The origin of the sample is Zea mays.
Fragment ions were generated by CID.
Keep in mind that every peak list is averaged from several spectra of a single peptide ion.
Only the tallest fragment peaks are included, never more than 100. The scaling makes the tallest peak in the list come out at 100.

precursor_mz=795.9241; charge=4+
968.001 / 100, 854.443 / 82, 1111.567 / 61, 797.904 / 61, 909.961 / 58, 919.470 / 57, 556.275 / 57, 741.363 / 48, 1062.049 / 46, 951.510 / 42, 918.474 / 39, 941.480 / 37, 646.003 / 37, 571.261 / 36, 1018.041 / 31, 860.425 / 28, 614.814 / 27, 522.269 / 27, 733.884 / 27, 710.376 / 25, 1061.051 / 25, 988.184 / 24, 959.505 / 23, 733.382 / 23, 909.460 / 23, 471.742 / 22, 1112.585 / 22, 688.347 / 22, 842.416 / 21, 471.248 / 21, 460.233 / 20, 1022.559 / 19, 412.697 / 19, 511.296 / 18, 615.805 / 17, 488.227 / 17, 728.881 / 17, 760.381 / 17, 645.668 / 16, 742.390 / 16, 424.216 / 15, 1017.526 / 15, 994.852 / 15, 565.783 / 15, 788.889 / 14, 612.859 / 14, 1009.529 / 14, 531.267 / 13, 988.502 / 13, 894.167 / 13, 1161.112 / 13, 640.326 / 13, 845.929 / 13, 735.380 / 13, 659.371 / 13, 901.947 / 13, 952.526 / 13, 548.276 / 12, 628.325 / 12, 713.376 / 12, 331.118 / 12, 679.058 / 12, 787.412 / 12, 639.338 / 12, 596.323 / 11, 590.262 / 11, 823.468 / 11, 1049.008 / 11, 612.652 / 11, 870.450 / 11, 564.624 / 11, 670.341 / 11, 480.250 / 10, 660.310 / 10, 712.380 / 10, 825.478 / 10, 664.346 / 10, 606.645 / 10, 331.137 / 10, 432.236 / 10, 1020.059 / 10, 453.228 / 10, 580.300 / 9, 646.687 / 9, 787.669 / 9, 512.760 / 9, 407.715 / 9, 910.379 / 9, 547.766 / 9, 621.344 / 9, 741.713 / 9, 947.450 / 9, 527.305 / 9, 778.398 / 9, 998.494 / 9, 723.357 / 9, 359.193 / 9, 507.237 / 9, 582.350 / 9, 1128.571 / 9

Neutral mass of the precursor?
3179.667 Da, from (m/z − 1.00728) × 4.

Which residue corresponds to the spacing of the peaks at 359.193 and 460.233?
Observed difference: 101.040. Matching residue: threonine (T). Residue mass: 101.048.

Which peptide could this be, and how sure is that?
- SLTGTEVATVTSVVQLESQDLAQIAQHVQK, 99%

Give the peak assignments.
y17²⁺ at 968.00; y15²⁺ at 854.44; y20²⁺ at 1111.57; y14²⁺ at 797.90; y16-NH3²⁺ at 909.96; b8-H2O at 741.36; y8 at 951.51; y16²⁺ at 918.47; y26³⁺ at 941.48; y17³⁺ M+1 at 646.00; b6-H2O at 571.26; y18²⁺ M+1 at 1018.04; b9 at 860.43; y13²⁺ M+1 at 733.88; y6 at 710.38; y19²⁺ at 1061.05; b10 at 959.51; y13²⁺ at 733.38; y16-H2O²⁺ at 909.46; b7 at 688.35; b9-H2O at 842.42; b5 at 460.23; y9 at 1022.56; y4 at 511.30; y17³⁺ at 645.67; y18²⁺ at 1017.53; y14-H2O²⁺ at 788.89; y21²⁺ at 1161.11; y15-NH3²⁺ at 845.93; y8 M+1 at 952.53; int SQD at 331.12; y5 at 639.34; y7 at 823.47; y16³⁺ at 612.65; b7-H2O at 670.34; a5 at 432.24; b4 at 359.19

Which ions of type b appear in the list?
b4, b5, b7, b9 and b10.

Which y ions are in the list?
y4, y5, y6, y7, y8, y9, y13, y14, y15, y16, y17, y18, y19, y20, y21 and y26.

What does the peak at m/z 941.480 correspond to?
The annotation at m/z 941.480 is y26³⁺, which stands for the last 26 residues (TEVATVTSVVQLESQDLAQIAQHVQK), charge 3+.